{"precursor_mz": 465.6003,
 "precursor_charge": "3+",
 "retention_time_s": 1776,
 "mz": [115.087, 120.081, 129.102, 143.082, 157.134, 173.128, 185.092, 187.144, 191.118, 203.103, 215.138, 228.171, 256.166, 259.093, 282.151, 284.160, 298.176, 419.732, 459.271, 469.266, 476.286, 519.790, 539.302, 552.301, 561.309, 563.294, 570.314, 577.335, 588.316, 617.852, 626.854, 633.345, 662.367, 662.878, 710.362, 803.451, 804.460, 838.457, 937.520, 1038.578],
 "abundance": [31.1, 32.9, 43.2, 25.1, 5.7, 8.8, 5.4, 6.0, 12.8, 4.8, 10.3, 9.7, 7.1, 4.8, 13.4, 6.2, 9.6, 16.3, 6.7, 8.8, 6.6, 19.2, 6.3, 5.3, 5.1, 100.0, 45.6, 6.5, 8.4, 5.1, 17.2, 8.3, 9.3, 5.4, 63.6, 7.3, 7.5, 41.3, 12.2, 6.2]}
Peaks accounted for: y5 (563.294), y5^2+ (282.151), y6 +F (710.362), y7 +K (838.457), y7^2+ (419.732), y8 +V (937.520), y8^2+ (469.266), y9 +T (1038.578), y9^2+ (519.790), y10^2+ +T (570.314), y11^2+ +L (626.854), b2 +AA (143.082), b3 +L (256.166), y10-H2O^2+ (561.309), y11-H2O^2+ (617.852), a2 (115.087), a3 (228.171), int. TT-H2O (185.092), int. LT-CO (187.144), int. TT (203.103), int. LT (215.138), int. TVKF (476.286), immonium F (120.081)
Best hit: AALTTVKFPGFSR
Estimated probability: 0.99
Modifications: none
Elemental formula: C65H103N17O17
Theoretical neutral mass: 1393.7718 Da
Mass error: +5.2 ppm
Matched intensity: 75%
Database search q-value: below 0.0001
Protein match: Iron-sulfur cluster carrier protein (Amuc_2037, B2UP76)
Position in protein: 14-26
Observed mass: 1393.779 Da
Residues the ladder does not order: P9-R13

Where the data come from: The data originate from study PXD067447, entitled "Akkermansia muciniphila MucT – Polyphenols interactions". Sampled organism(s): Akkermansia muciniphila ATCC BAA-835. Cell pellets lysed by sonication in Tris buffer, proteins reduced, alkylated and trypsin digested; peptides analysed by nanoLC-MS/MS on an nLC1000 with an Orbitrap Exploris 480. Experimental condition: strain: MucT (ATCC BAA-835); material: cells; medium: basal medium; treatment: vehicle control; time: 12 h. The proteins were cleaved with trypsin. Data were collected with HCD fragmentation on Orbitrap Exploris 480.